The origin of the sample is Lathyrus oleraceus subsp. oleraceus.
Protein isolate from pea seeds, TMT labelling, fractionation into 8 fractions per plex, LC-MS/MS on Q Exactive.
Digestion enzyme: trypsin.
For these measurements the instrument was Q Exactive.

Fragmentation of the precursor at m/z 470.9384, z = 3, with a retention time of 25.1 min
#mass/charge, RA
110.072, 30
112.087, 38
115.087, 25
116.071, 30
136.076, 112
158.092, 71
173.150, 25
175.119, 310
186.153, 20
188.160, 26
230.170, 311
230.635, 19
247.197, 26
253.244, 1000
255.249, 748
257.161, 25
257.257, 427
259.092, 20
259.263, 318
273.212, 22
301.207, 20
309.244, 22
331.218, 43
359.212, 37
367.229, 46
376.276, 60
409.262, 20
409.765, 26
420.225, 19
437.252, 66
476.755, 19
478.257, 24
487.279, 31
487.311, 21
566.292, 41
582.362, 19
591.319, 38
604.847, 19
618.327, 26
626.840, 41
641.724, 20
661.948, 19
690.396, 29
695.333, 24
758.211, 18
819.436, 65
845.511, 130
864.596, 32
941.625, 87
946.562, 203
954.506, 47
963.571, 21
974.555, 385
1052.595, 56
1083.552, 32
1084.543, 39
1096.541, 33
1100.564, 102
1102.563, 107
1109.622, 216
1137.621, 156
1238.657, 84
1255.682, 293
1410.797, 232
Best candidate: [TMT6plex]-EK[TMT6plex]EEYVR
Confidence: confident
Modifications: a TMT 6/10/11-plex tag on the N-terminus and a TMT 6/10/11-plex tag on K2; Elemental formula: C57[13C]8H105N13[15N]2O19; Calculated monoisotopic mass: 1409.7920 Da; Backbone bonds with an ion: 6 of 6; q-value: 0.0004; Neutral mass: 1409.793 Da; Order taken from the database: none
Fragment annotation: 112.087 -> immonium R-NH3; 136.076 -> immonium Y; 158.092 -> y1-NH3; 175.119 -> y1; 230.170 -> tag ion; 257.161 -> y2-NH3; 331.218 -> a1; 359.212 -> b1; 420.225 -> y3-NH3; 437.252 -> y3; 566.292 -> y4; 695.333 -> y5; 845.511 -> b3; 946.562 -> a4; 974.555 -> b4; 1052.595 -> y6; 1109.622 -> a5; 1137.621 -> b5; 1410.797 -> p